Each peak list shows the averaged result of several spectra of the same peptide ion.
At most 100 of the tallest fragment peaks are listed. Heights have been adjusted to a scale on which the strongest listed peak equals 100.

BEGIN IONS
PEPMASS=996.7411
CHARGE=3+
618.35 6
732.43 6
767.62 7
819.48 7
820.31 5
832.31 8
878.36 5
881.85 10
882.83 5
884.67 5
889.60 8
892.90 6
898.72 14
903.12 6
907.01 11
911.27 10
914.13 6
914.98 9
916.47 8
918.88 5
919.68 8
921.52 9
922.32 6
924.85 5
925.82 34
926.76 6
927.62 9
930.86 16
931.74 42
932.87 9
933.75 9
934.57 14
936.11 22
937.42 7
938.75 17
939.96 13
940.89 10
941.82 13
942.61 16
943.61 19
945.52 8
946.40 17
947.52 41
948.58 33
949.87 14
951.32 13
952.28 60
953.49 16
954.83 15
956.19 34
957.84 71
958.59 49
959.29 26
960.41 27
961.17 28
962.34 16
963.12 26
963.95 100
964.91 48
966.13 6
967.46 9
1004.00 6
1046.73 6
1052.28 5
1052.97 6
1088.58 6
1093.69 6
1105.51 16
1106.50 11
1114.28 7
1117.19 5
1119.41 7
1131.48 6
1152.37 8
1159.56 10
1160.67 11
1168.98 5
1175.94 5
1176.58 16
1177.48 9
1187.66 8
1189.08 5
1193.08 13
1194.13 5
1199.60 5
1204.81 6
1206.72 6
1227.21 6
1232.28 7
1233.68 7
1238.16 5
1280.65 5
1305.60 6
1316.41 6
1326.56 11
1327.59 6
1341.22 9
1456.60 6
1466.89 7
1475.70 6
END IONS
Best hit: KT[+79.9663]TDETENNNVENNEANGDSNANAASGK - doubtful, 35%; else KTT[+79.9663]DETENNNVENNEANGDSNANAASGK - doubtful, 35%; else KTTDET[+79.9663]ENNNVENNEANGDSNANAASGK - doubtful, 30%
The peaks do not settle the modification site.
Assignments (first sequence):
* 618.35 = y7
* 732.43 = y8
* 819.48 = y9
* 881.85 = y18(2+)
* 907.01 = b15(2+)
* 916.47 = y10-H2O
* 934.57 = y10
* 938.75 = y19(2+)
* 942.61 = b16(2+)
* 963.95 = precursor-H3PO4(3+)
* 1105.51 = y12
* 1106.50 = y12+i
* 1117.19 = y22(2+)
* 1176.58 = y13
* 1177.48 = y13+i
* 1305.60 = y14
* 1326.56 = b11
* 1327.59 = b11+i

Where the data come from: Sample: Plasmodium falciparum. MS2 fragmentation method: CID. The fragment scans are low resolution (about ±0.5 m/z).